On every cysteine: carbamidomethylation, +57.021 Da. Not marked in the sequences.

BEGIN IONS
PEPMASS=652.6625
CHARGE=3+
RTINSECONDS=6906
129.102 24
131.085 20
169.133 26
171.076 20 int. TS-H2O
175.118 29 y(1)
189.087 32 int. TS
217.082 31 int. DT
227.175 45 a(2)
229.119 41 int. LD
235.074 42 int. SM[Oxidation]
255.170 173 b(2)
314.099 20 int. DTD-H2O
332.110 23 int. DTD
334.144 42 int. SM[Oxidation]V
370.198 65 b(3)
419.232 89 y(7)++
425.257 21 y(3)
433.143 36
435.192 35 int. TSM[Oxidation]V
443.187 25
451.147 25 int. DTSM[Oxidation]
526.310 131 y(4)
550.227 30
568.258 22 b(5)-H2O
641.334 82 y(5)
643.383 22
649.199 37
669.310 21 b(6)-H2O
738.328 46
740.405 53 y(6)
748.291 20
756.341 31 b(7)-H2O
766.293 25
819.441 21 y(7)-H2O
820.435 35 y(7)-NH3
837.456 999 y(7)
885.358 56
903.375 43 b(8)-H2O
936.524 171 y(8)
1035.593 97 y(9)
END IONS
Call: [Formyl]-LLDTDTSM[Oxidation]VVPVDTHIR
Certainty: very likely, 85%
Elemental formula: C83H138N22O30S; Error: -0.7 ppm; Share of listed intensity explained: 87%; Bonds covered: 10 of 16; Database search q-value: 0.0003; From protein: Cytochrome c oxidase subunit 2 (COX2, P00410); Location: 160-176; Organism: Saccharomyces cerevisiae; Precursor neutral mass: 1954.966 Da; Order not fixed by the main ion series: L1-L2, T4-M8, H15-I16

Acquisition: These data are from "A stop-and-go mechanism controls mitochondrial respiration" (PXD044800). The sample comes from Saccharomyces cerevisiae. Mitochondria solubilised in digitonin for blue-native PAGE slices, or in Laemmli buffer for SDS-PAGE sections; in-gel tryptic digestion; nano-LC C18 reversed phase; Orbitrap Exploris 480, positive mode, data-dependent HCD MS/MS, label-free. Recorded for this sample: material: mitochondria. Enzymatic digestion was performed using trypsin. Tandem mass spectra were obtained on Orbitrap Exploris 480.